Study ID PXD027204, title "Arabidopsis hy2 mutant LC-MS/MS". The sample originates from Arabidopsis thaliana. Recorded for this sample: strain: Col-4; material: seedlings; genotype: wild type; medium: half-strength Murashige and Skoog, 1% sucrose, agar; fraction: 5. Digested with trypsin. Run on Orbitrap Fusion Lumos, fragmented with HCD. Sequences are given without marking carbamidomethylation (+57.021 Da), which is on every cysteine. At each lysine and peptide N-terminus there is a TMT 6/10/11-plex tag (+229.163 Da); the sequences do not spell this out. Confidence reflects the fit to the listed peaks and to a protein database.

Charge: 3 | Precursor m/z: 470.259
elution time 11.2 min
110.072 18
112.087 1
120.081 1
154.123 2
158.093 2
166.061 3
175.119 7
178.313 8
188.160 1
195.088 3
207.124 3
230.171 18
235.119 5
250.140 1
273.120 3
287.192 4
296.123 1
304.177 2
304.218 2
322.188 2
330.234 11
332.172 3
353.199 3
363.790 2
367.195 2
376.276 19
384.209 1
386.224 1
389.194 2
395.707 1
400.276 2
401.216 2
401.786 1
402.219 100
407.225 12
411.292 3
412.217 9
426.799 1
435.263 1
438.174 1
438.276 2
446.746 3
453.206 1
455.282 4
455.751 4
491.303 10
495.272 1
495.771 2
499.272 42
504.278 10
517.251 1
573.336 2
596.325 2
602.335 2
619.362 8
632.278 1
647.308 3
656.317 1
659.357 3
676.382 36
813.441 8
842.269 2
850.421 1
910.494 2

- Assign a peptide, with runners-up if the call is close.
  GDPPHGQDK
Estimated probability: 99%
Other contenders: none close

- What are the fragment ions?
  110.072 immonium H
195.088 internal HG
207.124 internal PH-CO
230.171 intact tag
235.119 internal PH
287.192 b1
332.172 internal PPH
367.195 b5++
376.276 y1
384.209 b2-H2O
389.194 internal PPHG
395.707 b6++
402.219 b2
407.225 y5++
438.174 internal HGQD
446.746 y6-H2O++
455.751 y6++
491.303 y2
495.272 y7-H2O++
495.771 y7-H2O++ isotope
499.272 b3
504.278 y7++
517.251 b8++
596.325 b4
602.335 y3-NH3
619.362 y3
632.278 internal PPHGQD
659.357 y4-NH3
676.382 y4
813.441 y5
910.494 y6

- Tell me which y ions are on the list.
  y1, y2, y3, y4, y5, y6 and y7.

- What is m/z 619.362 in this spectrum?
  That peak, m/z 619.362, is y3: the last 3 residues (QDK), charge 1+.

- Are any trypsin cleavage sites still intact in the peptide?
  It has none.